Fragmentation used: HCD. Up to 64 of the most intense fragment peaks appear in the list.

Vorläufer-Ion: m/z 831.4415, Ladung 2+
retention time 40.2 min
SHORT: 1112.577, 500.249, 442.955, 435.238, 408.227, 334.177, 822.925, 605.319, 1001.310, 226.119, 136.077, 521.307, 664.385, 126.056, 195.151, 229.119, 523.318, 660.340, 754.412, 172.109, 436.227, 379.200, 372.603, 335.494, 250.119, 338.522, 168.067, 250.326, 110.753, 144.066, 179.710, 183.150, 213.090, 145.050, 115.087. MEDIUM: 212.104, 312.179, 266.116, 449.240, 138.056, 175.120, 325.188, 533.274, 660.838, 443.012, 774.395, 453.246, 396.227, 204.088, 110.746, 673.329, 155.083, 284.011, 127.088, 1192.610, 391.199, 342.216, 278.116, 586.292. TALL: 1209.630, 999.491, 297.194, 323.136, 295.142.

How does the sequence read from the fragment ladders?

The precursor sits at m/z 831.4415 with charge 2+, so the neutral mass is 1660.868 Da.

With water plus a proton (19.018) as the starting point, the y ladder from the C-terminus reads:
y1 175.120: +156.102 = R
y2 312.179: +137.059 = H
y3 449.240: +137.061 = H
y4 586.292: +137.052 = H
y5 673.329: +87.037 = S
y? 999.491: +326.162 = a stretch that the mass alone does not identify
y? 1112.577: +113.086 = L/I
y? 1209.630: +97.053 = P
Mass difference, last y ion to MH+: 452.25 = a stretch that the mass alone does not identify

The b series is read from the N-terminus and starts from a proton (1.007):
b2 155.083: +154.076 = a gap that could be G + P
b3 212.104: +57.021 = G
b4 325.188: +113.084 = L/I
b5 453.246: +128.058 = Q

Together the steps give {154.076}GLQPL{326.162}SHHHR, with each open stretch written as its mass. I and L are not distinguished.

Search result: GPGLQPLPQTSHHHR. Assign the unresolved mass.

154.076 Da is GP, whose residues add up to 154.074.
326.162 Da is PQT, whose residues add up to 326.159.
Whole peptide: calculated 1660.855 Da, measured 1660.868.

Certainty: 99%
Fragment assignments:
175.120 y1
312.179 y2
449.240 y3
586.292 y4
673.329 y5
999.491 y8
500.249 y8++
1112.577 y9
1209.630 y10
605.319 y10++
155.083 b2
212.104 b3
325.188 b4
453.246 b5
1192.610 y10-NH3
660.340 y11-H2O++
660.838 y11-NH3++
435.238 b5-H2O
533.274 b6-NH3
127.088 a2
297.194 a4
822.925 p-NH3++
226.119 internal-QP
396.227 internal-PGLQ